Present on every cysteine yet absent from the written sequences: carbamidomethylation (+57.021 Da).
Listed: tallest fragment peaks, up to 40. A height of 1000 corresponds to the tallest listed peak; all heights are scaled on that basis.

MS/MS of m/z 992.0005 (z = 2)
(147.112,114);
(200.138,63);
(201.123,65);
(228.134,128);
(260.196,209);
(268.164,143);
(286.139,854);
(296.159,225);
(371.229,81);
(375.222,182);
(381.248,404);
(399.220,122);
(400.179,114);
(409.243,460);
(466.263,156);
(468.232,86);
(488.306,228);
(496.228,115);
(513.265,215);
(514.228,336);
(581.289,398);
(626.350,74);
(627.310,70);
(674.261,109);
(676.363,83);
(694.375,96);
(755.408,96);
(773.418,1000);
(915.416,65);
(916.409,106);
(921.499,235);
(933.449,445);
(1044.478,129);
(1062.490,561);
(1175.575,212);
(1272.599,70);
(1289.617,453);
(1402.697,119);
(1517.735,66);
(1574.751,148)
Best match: [-17.0265]-QAIIGDINIECPGMLDLK, probability 0.99
Molecular formula: C86H143N21O28S2 | Theoretical neutral mass: 1981.9853 Da | Matched intensity: 90% | Cleavages seen: 14 of 17 | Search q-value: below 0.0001 | Precursor neutral mass: 1981.986 Da
Matched peaks:
147.112  y1
200.138  internal IN-CO
228.134  internal IN
260.196  y2
268.164  a3
286.139  internal IGD
296.159  b3
375.222  y3
381.248  a4
399.220  internal IIGD
400.179  internal GDIN
409.243  b4
466.263  b5
488.306  y4
514.228  internal PGMLD
581.289  b6
627.310  internal PGMLDL
676.363  y6
694.375  b7
755.408  y7-H2O
773.418  y7
921.499  b9
933.449  y8
1044.478  y9-H2O
1062.490  y9
1175.575  y10
1272.599  y11-NH3
1289.617  y11
1402.697  y12
1517.735  y13
1574.751  y14

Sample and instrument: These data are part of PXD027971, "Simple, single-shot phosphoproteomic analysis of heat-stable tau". The study covers Macaca mulatta and Rattus norvegicus. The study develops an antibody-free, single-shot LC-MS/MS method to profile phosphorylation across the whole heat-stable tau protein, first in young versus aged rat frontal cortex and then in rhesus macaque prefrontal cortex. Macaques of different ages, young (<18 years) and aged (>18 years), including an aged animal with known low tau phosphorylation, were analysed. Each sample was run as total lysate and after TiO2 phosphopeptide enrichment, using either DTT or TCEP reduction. Enzyme used for proteolysis: trypsin. Source instrument: Q Exactive.